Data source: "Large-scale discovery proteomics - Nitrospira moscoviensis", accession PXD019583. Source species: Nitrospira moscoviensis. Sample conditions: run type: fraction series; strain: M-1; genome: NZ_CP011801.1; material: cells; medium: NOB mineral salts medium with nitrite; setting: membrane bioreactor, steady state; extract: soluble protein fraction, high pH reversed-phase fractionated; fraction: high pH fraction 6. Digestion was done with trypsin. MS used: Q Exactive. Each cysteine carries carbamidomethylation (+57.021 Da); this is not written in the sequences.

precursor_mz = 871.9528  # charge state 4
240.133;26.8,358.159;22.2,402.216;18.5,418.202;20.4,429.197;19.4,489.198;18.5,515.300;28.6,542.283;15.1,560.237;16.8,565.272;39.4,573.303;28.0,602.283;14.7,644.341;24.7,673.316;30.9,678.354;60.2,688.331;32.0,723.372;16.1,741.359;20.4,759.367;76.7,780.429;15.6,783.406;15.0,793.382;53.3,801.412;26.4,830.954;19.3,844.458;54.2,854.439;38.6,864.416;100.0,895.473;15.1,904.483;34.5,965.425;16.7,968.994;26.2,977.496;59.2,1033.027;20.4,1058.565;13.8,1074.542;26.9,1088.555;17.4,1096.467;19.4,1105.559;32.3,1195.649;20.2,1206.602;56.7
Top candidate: KILATEIMSAHPVSVTEEQTLTQIADLFQDR
Estimated confidence: probable
Error: -2.8 ppm | Bonds covered: 12 of 30 | Protein match: CBS domain-containing protein (NITMOv2_3858, A0A0K2GH08) | Residues: 80-110 | Protein's organism: Nitrospira moscoviensis | Neutral mass: 3483.782 Da | Order not fixed by the main ion series: K1-H11, P12-E17, T20-L21, Q29-R31
Annotated peaks:
y7: 864.416
y5: 678.354
y8: 977.496
y10: 1206.602
y6: 793.382
y4: 565.272
b17(2+): 904.483
y9: 1105.559
b20-H2O(2+): 1074.542
b18(2+): 968.994
b19(2+): 1033.027
y3: 418.202
b11: 1195.649
b16-H2O(2+): 830.954
y19-NH3(2+): 1088.555
b15-H2O(2+): 780.429
b17-H2O(2+): 895.473